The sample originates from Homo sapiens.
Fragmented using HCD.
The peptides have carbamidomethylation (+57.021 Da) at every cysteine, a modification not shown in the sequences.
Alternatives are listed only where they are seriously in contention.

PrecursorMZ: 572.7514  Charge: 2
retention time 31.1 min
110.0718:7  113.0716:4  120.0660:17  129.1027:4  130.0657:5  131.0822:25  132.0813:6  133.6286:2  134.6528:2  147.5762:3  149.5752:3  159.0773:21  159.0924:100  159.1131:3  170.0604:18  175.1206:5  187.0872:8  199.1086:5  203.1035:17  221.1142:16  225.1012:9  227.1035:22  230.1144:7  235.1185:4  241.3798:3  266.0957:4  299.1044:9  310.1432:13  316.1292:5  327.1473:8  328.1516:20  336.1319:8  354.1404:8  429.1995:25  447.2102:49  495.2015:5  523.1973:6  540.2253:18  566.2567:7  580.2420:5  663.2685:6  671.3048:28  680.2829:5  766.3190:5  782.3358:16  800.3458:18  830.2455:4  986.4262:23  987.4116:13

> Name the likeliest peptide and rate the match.
1) GTWESHPETT (99%)

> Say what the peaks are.
* 110.0718 = imm(H)
* 120.0660 = y1
* 131.0822 = a2
* 159.0773 = b2
* 159.0924 = imm(W)
* 199.1086 = PE-CO internal
* 203.1035 = y2-H2O
* 221.1142 = y2
* 225.1012 = SH internal
* 227.1035 = PE internal
* 235.1185 = HP internal
* 310.1432 = PET-H2O internal
* 316.1292 = WE internal
* 327.1473 = b3-H2O
* 328.1516 = PET internal
* 336.1319 = ESH-H2O internal
* 354.1404 = ESH internal
* 429.1995 = y4-H2O
* 447.2102 = y4
* 540.2253 = WESH internal
* 566.2567 = y5-H2O
* 671.3048 = y6
* 680.2829 = b6-H2O
* 782.3358 = y7-H2O
* 800.3458 = y7
* 986.4262 = y8

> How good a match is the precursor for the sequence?
The calculated m/z comes out at 572.7489, for an error of +4.3 ppm.

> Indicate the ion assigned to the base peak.
The signal at m/z 159.0924 corresponds to imm(W), namely the immonium ion of tryptophan.

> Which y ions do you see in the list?
y1, y2, y4, y6, y7 and y8.